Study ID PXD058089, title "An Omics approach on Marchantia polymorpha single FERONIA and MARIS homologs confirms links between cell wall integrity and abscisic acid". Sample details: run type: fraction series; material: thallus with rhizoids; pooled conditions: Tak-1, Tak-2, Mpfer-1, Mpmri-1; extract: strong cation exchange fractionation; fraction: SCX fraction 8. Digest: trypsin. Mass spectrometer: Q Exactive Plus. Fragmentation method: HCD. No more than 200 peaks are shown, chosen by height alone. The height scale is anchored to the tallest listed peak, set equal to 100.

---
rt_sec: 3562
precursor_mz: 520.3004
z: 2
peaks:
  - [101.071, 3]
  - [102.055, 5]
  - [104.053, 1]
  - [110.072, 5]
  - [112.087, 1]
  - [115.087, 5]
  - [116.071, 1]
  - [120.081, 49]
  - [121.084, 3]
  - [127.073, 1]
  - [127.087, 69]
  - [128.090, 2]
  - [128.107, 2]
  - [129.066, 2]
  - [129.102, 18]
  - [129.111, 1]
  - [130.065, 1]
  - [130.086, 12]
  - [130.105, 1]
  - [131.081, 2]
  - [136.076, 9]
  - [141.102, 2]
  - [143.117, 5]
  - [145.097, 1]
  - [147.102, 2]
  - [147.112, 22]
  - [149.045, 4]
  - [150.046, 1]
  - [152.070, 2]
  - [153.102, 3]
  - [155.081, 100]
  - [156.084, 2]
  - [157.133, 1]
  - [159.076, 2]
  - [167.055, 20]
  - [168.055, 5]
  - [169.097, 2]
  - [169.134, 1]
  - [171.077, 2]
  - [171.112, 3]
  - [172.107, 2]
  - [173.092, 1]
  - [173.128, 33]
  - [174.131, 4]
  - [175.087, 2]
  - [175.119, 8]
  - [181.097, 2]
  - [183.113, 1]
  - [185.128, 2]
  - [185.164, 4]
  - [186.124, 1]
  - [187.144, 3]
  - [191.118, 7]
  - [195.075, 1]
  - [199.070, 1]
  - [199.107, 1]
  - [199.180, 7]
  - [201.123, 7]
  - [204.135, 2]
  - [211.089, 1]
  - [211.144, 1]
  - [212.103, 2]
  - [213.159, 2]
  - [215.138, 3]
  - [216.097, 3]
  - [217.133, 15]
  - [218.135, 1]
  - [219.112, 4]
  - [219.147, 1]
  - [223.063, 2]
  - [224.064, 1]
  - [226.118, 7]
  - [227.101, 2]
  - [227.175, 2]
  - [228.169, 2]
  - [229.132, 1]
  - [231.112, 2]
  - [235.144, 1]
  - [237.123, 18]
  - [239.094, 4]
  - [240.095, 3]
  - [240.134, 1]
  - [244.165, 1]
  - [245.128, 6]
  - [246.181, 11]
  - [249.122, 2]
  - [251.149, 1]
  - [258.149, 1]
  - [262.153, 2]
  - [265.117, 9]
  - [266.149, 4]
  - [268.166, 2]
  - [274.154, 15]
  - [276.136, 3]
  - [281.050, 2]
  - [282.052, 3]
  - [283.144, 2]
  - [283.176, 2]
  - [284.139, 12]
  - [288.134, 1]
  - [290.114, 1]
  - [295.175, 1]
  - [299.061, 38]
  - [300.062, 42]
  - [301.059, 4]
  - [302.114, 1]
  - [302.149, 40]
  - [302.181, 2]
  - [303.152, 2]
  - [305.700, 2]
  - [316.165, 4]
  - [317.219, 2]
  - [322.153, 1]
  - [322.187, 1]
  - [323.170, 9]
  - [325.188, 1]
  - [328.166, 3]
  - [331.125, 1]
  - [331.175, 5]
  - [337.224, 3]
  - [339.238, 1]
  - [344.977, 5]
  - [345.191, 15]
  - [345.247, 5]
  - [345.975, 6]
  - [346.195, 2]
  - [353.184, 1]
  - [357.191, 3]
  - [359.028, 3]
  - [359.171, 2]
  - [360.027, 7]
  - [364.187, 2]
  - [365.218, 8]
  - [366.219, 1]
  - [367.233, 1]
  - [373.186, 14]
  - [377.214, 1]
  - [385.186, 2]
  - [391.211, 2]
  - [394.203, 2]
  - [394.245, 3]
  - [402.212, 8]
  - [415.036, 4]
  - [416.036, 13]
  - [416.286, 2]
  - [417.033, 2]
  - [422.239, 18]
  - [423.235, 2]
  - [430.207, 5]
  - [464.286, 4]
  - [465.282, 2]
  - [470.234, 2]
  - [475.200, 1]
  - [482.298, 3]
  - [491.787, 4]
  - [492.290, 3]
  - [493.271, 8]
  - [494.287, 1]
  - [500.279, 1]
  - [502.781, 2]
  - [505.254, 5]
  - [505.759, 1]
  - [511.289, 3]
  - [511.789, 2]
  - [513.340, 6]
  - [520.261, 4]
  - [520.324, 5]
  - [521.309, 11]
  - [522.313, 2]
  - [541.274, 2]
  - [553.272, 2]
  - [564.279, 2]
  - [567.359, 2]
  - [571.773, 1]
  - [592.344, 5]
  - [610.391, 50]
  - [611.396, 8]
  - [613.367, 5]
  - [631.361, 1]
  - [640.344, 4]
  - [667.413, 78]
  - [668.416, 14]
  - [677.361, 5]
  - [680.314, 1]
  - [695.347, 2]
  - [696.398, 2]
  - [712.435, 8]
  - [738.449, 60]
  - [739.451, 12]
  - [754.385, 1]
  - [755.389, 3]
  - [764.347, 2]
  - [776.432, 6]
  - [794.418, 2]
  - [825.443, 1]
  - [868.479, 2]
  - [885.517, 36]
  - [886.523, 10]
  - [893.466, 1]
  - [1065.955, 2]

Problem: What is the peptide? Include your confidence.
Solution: GPFAGPPAVVK
Est. probability: 0.99

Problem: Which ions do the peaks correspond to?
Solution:
101.071 internal AG-CO
120.081 immonium F
121.084 immonium F M+1
127.087 a2
128.090 a2 M+1
129.066 internal AG
129.102 y1-H2O
130.086 y1-NH3
141.102 internal PA-CO
143.117 internal AV-CO
147.112 y1
155.081 b2
156.084 b2 M+1
169.097 internal PA
171.112 internal AV
191.118 internal FA-CO
217.133 internal PF-CO
218.135 internal PF-CO M+1
219.112 internal FA
226.118 internal AGP
228.169 y2-H2O
245.128 internal PF
246.181 y2
266.149 internal PPA
268.166 internal PAV
274.154 a3
276.136 internal FAG
284.139 b3-H2O
302.149 b3
303.152 b3 M+1
305.700 y6(2+)
316.165 internal PFA
323.170 internal AGPP
345.191 a4
345.247 y3
346.195 a4 M+1
365.218 internal PPAV
366.219 internal PPAV M+1
367.233 internal PAVV
373.186 b4
402.212 a5
416.286 y4
430.207 b5
464.286 internal PPAVV
491.787 y10(2+)
492.290 y10(2+) M+1
511.289 precursor-H2O(2+)
511.789 precursor-H2O(2+) M+1
513.340 y5
610.391 y6
611.396 y6 M+1
667.413 y7
668.416 y7 M+1
695.347 b8
738.449 y8
739.451 y8 M+1
794.418 b9
885.517 y9
886.523 y9 M+1

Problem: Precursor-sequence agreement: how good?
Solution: The deviation from the calculated m/z of 520.3004 is 0.0 ppm.

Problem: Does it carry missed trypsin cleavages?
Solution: None were missed.

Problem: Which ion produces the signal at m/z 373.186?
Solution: At m/z 373.186 the ion is b4, which denotes the first 4 residues (GPFA), charge 1+.

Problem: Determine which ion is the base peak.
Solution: Peak at m/z 155.081, assigned b2: the first 2 residues (GP), charge 1+.